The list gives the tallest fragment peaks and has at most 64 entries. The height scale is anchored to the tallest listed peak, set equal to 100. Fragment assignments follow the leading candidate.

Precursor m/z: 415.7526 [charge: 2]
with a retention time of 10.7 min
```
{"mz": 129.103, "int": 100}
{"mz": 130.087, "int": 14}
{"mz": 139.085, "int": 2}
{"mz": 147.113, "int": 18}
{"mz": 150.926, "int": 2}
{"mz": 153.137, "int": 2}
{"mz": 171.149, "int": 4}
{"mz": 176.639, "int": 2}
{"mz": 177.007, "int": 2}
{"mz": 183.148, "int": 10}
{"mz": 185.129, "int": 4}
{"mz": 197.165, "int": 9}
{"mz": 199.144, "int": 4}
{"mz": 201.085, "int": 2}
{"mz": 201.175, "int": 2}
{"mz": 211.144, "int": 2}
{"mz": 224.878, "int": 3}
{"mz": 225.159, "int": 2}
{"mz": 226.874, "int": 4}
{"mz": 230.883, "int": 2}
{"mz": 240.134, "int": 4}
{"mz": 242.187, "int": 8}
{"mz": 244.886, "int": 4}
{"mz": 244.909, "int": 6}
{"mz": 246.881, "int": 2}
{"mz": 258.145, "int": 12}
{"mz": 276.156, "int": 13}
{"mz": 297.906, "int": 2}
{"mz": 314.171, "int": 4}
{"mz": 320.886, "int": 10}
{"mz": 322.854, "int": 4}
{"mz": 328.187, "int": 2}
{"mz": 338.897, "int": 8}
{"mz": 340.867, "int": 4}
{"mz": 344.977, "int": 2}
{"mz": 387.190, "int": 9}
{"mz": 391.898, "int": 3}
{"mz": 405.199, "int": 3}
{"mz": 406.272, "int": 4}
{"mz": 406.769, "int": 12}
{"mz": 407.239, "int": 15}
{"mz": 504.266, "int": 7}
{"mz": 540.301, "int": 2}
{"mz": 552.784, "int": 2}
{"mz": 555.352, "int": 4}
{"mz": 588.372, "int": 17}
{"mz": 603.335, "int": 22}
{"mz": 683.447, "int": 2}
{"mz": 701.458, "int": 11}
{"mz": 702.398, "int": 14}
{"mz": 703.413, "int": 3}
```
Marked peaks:
ion	m/z
y1-H2O	129.103
y1-NH3	130.087
y1	147.113
b2-NH3	211.144
y2-H2O	258.145
y2	276.156
int(VVE)	328.187
y3-H2O	387.190
y3	405.199
p-NH3++	407.239
y4	504.266
b5	555.352
y5	603.335
y6	702.398
Interpretation: KVVVEEK (confidence 0.99)
PTMs: none; Formula: C37H67N9O12; Precursor mass error: -0.3 ppm; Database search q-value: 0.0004; Protein's organism: Dictyostelium discoideum; Neutral mass: 829.491 Da

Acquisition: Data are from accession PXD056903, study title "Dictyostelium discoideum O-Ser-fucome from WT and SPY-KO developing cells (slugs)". Origin (species): Dictyostelium discoideum. Sample details: strain: AX3; genotype: wild type; treatment: immunoprecipitation with anti-O-Ser-fucose antibody; extract: anti-FOS immunoprecipitate. Proteins were digested with trypsin. The mass spectrometer used was Q Exactive Plus, with HCD as the fragmentation method.